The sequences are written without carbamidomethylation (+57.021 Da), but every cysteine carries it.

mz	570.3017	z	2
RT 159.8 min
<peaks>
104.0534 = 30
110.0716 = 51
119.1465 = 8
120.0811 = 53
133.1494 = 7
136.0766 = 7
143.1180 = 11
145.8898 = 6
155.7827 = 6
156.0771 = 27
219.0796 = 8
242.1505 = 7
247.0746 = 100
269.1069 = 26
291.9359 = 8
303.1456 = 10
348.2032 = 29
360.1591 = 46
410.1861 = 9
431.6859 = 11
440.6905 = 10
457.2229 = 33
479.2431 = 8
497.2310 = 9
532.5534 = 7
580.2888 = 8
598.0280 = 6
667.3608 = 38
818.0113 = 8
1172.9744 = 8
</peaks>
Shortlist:
- MDLLPLHMGL	80%
- none of these	20%
Peak annotations: Imm-M 104.05, Imm-H 110.07, a2 219.08, b2 247.07, int(HM) 269.11, int(PLH) 348.20, b3 360.16, y4 457.22, int(PLHM) 479.24, y6 667.36

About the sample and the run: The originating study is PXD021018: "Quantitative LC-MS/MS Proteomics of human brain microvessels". Organism: Homo sapiens. The protein sample was treated with trypsin for digestion. Spectra were acquired by HCD fragmentation; the instrument was Q Exactive HF.